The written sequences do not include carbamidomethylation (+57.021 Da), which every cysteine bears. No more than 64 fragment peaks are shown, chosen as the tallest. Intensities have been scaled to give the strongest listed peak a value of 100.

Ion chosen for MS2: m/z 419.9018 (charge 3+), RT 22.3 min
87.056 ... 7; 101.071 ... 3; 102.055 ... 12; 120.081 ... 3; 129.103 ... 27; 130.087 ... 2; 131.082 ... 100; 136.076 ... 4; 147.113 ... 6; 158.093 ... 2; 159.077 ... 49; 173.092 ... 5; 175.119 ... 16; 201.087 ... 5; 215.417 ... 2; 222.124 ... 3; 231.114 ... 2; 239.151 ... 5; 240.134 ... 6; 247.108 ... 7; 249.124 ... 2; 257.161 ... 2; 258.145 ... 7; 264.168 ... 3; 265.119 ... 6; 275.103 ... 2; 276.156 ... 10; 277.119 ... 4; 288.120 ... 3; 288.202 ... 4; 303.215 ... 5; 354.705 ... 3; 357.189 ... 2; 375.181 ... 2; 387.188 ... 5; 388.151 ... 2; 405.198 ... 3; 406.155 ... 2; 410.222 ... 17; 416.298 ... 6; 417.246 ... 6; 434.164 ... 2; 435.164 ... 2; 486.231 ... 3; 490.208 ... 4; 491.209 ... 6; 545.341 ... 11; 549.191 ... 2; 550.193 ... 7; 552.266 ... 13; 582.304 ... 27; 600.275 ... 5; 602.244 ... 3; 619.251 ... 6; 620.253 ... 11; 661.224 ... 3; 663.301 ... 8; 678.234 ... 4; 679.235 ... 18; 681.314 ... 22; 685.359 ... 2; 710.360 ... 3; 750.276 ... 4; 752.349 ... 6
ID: RAEENLKEIR [90%]
Elemental formula: C52H92N18O18
Calculated mass: 1256.6837 Da
Cleavages seen: 7 of 9
Protein match: Uncharacterized protein (Esi_0372_0025, D8LLU5)
Neutral mass: 1256.684 Da
Order not shown by the fragments: R1-E3
Peak identities: 175.119 = y1 +R; 288.202 = y2 +I; 417.246 = y3 +E; 545.341 = y4 +K; 357.189 = b3 +RAE; 486.231 = b4 +E; 600.275 = b5 +N; 158.093 = y1-17; 264.168 = y4-18^2; 87.056 = imm(N); 102.055 = imm(E)
Likely co-fragmented peptide: SAEFEEK, 2+, precursor 420.19. Ions: 147.113 = y1; 159.077 = b2; 276.156 = y2; 288.120 = b3; 405.198 = y3; 552.266 = y4; 681.314 = y5; 752.349 = y6

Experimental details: The sample was sourced from Ectocarpus siliculosus. Experimental condition: strain: Ec32; material: histones from isolated nuclei; extract: acid-extracted histones, SDS-PAGE gel band, protease digest. The digesting enzyme was trypsin. The spectra come from Q Exactive HF-X, and fragmentation was by HCD.